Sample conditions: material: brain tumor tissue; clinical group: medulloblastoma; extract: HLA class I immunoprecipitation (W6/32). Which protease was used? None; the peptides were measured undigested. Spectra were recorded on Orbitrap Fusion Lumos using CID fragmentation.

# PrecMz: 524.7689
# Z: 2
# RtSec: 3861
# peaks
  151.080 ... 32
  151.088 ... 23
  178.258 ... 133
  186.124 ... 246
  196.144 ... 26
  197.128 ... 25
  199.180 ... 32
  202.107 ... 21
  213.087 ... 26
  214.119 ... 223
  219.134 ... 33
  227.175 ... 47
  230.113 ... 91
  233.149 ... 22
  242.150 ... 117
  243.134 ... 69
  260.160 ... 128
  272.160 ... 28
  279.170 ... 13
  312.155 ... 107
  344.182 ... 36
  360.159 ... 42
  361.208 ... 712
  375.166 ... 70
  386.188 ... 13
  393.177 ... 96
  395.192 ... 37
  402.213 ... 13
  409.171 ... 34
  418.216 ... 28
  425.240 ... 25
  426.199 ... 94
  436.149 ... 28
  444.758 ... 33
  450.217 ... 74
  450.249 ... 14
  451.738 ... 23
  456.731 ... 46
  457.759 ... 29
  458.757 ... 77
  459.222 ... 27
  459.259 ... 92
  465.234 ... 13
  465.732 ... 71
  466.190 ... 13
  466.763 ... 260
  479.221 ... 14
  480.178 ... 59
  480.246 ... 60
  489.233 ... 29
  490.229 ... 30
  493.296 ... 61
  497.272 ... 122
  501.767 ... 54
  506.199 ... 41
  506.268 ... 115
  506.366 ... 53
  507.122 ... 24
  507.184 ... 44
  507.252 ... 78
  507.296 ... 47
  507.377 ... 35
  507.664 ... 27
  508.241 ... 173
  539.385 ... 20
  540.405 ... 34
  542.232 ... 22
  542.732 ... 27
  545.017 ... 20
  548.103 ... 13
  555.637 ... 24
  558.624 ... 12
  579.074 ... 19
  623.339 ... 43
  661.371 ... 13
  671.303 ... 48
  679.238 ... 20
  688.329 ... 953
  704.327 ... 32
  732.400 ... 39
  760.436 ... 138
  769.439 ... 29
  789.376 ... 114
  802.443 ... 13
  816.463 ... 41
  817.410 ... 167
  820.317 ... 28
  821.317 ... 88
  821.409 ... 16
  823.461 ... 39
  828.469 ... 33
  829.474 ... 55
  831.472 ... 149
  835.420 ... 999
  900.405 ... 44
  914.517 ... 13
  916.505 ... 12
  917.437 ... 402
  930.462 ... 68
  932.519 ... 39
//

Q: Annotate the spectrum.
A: 260.16 -> y2 +QI, 361.21 -> y3 +T, 623.34 -> y5 +VY, 835.42 -> y7 +PD, 214.12 -> b2 +NV, 426.20 -> b4 +PD, 688.33 -> b6 +VY, 789.38 -> b7 +T, 917.44 -> b8 +Q, 242.15 -> y2-H2O, 243.13 -> y2-NH3, 344.18 -> y3-NH3, 817.41 -> y7-H2O, 409.17 -> b4-NH3, 507.25 -> b5-H2O, 508.24 -> b5-NH3, 671.30 -> b6-NH3, 900.41 -> b8-NH3, 186.12 -> a2, 197.13 -> internal VP, 213.09 -> internal PD, 230.11 -> internal TQ, 312.16 -> internal VPD, 375.17 -> internal YTQ-H2O, 393.18 -> internal YTQ, 704.33 -> internal PDVYTQ

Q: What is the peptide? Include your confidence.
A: {"NVPDVYTQI": "99%"}

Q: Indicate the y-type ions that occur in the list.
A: y2, y3, y5 and y7.